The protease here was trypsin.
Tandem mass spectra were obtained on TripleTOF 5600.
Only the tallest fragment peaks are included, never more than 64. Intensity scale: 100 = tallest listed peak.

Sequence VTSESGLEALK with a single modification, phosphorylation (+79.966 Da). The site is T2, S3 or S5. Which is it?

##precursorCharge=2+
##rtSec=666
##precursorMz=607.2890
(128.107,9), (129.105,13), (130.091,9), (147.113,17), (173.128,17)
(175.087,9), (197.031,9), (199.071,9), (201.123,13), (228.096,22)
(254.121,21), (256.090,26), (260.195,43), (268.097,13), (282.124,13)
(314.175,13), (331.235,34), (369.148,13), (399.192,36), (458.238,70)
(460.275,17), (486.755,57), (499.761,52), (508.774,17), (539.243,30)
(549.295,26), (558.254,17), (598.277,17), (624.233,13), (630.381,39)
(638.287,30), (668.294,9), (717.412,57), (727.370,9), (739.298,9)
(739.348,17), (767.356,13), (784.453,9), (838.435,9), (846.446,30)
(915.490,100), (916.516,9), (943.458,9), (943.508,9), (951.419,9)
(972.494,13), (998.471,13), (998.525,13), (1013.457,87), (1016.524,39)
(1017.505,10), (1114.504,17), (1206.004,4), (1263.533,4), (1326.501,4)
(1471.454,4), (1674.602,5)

It sits on S3: VTS(ph)ESGLEALK. Ion(s) b(2) at 201.123 and y(9) at 1013.457: match for S3, no match for T2. A modification at S3 accounts for y(7) at 717.412 and y(8) at 846.446, whereas one at S5 does not.

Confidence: confident
Peak assignments: y(1) at 147.113, y(2) at 260.195, y(3) at 331.235, y(4) at 460.275, y(6) at 630.381, y(7) at 717.412, y(8) at 846.446, y(9) at 1013.457, y(10) at 1114.504, b(2) at 201.123, y(9)-H3PO4 at 915.490, y(9)-H3PO4^2 at 458.238, y(10)-H3PO4 at 1016.524, y(10)-H3PO4^2 at 508.774, b(4)-H3PO4 at 399.192, a(2) at 173.128, parent-H2O^2 at 598.277